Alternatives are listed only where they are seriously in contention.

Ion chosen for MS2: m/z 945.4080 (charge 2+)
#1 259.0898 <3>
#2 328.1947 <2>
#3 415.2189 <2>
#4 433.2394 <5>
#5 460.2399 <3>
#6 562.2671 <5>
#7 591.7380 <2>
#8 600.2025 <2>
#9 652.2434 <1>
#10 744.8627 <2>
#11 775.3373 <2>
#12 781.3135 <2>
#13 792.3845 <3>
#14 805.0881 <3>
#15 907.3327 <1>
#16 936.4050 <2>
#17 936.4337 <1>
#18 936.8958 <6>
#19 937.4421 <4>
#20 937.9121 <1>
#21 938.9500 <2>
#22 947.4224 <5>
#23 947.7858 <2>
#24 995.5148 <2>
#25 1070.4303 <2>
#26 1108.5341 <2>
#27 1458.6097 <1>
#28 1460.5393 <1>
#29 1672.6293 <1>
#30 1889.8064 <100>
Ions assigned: 433.2394 is y(4) | 259.0898 is b(2) | 652.2434 is b(5) | 1672.6293 is b(13) | 936.4050 is precursor-H2O++ | 936.8958 is precursor-NH3++ | 1889.8064 is precursor
Suggested sequence: EETYEEDREFESQAK
Confidence: high
Modified residues: none
Monoisotopic mass: 1888.7963 Da
Mass error: +2.7 ppm
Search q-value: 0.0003
Observed mass: 1888.801 Da
Residues whose order the peaks leave open: T3-E5, E6-E11, S12-Q13, A14-K15

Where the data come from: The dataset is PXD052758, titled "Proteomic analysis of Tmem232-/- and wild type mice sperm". Taxon: Mus musculus. For digestion, trypsin was used. Spectra were acquired on timsTOF Pro. Fragment m/z values are singly charged equivalents where a charge could be assigned, and as recorded otherwise.